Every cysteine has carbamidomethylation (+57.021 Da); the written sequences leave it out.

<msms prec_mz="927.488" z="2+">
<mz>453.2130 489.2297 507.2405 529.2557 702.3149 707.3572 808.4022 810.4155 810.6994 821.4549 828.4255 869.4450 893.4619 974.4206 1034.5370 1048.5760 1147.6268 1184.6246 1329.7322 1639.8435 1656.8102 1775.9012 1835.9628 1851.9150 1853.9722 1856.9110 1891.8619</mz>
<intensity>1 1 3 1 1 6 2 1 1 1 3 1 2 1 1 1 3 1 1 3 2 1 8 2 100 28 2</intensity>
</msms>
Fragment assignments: y5+ 507.2405, y7+ +SI 707.3572, y11+ 1184.6246, y16++ 828.4255, b10+ 1034.5370, b11+ +I 1147.6268, y5-H2O+ 489.2297, y17-NH3++ 869.4450, b13-H2O+ 1329.7322, prec+ 1853.9722
First choice: VVGTQNAHNLISISTDGK
Est. probability: 0.90
Modifications: none
Chemical formula: C78H132N24O28
Bond coverage: 5 of 17
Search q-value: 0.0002
Protein: Cytoplasmic dynein 1 intermediate chain 2 (DYNC1I2, Q13409)
Residues: 389-406
Species: Homo sapiens
Neutral mass: 1852.961 Da
Order not fixed by the main ion series: G3-A7, H8-L10, S12-I13, S14-K18

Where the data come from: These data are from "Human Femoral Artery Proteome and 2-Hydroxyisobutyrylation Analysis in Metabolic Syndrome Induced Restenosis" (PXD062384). Sample: Homo sapiens. The study examines how metabolic syndrome relates to restenosis after stenting in peripheral arterial disease, profiling the proteome and lysine 2-hydroxyisobutyrylation (Khib) in human femoral artery tissue. Whole-proteome and Khib-modified peptide analyses were performed on restenotic vessels from patients with and without metabolic syndrome. Digestion: trypsin. For these measurements the instrument was timsTOF Pro. Where isotope peaks gave a fragment's charge, it was converted to its singly charged m/z.